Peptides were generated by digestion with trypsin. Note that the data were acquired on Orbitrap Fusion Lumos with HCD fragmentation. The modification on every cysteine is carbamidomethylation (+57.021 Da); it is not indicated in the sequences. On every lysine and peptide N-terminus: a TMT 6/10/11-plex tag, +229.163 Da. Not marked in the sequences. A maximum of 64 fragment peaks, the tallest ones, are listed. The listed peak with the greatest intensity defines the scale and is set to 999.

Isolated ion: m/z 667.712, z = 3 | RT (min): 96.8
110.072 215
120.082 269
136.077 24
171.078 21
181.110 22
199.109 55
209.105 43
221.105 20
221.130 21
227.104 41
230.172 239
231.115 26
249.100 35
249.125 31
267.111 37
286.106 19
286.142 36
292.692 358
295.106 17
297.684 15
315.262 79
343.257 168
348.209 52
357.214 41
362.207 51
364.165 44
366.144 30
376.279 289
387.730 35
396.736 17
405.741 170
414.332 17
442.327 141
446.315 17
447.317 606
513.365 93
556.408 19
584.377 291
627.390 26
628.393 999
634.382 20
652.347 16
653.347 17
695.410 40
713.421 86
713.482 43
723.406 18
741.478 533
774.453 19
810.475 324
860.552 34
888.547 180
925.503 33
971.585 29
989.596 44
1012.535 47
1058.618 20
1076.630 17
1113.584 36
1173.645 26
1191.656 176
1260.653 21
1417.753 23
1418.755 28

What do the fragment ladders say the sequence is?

The precursor appears at m/z 667.712 with charge 3+; its neutral mass is 2000.114 Da.

y series (read from the C-terminus; start 19.018, water plus a proton):
y1 376.279: +357.261 = K(+229.16)
y2 447.317: +71.038 = A
y3 584.377: +137.060 = H
y4 713.421: +129.044 = E
y5 810.475: +97.054 = P
y6 925.503: +115.028 = D
y7 1012.535: +87.032 = S
y8 1113.584: +101.049 = T
y9 1260.653: +147.069 = F
What is left from the last y ion to MH+: 740.47 = a stretch that the mass alone does not identify

b ions: N-terminus first, starting mass one proton (1.007):
b1 343.257: +342.250 = L/I with the terminal +229.16
b2 442.327: +99.070 = V
b3 513.365: +71.038 = A
b4 628.393: +115.028 = D
b5 741.478: +113.085 = L/I
b6 888.547: +147.069 = F
b7 989.596: +101.049 = T
b8 1076.630: +87.034 = S
b9 1191.656: +115.026 = D
b11 1417.753: +226.097 = a gap that could be E + P
Subtracting water and the last b ion from MH+: 565.36 = a stretch that the mass alone does not identify

The peptide IVADIFTSDPEHAK is the match, with a theoretical mass of 2000.098 Da. Telling L from I takes more than these masses.

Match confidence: 99%
Explained peaks:
mz,ion
110.072,immonium H
120.082,immonium F
181.110,int. HA-CO
199.109,int. PE-CO
209.105,int. HA
221.130,int. FT-CO
227.104,int. PE
230.172,intact tag
231.115,int. FT-H2O
249.100,int. EH-H2O
249.125,int. FT
267.111,int. EH
286.142,int. VAD
292.692,y3++
315.262,a1+
343.257,b1+
348.209,y4-H2O++
357.214,y4++
364.165,int. PEH
376.279,y1+
396.736,y5-H2O++
405.741,y5++
414.332,a2+
442.327,b2+
447.317,y2+
513.365,b3+
584.377,y3+
628.393,b4+
695.410,y4-H2O+
713.421,y4+
713.482,a5+
741.478,b5+
810.475,y5+
860.552,a6+
888.547,b6+
925.503,y6+
971.585,b7-H2O+
989.596,b7+
1012.535,y7+
1058.618,b8-H2O+
1076.630,b8+
1113.584,y8+
1173.645,b9-H2O+
1191.656,b9+
1260.653,y9+
1417.753,b11+
1418.755,b11+ M+1